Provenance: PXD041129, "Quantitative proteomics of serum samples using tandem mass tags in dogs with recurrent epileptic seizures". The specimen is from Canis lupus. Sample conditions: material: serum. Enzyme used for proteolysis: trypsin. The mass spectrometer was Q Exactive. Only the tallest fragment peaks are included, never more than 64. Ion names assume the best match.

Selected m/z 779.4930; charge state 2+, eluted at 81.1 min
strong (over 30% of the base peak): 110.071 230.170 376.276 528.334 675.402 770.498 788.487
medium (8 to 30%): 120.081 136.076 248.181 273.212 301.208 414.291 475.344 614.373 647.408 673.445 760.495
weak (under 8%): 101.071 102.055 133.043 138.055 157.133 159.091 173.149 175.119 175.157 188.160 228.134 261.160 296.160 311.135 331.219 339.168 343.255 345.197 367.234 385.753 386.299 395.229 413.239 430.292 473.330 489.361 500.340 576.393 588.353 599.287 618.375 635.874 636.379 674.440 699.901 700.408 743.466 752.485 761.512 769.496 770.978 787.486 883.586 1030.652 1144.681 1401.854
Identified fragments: 770.498 is y5, 230.170 is whole tag, 675.402 is b4, 788.487 is b5, 376.276 is y1, 528.334 is b3, 301.208 is b1, 647.408 is a4, 673.445 is y4, 120.081 is immonium F, 414.291 is b2, 273.212 is a1, 475.344 is y2, 760.495 is a5, 576.393 is y3, 385.753 is y5^2, 386.299 is a2, 770.978 is parent-17^2, 228.134 is internal-LN, 883.586 is y6, 500.340 is a3, 752.485 is y5-18, 395.229 is internal-PPTV, 296.160 is internal-PPT, 261.160 is internal-FI, 1030.652 is y7
Top hit: [TMT6plex]-ALNFIPPTVK[TMT6plex], 99%
Formula: C69[13C]8H126N14[15N]2O17; Explained intensity: 73%; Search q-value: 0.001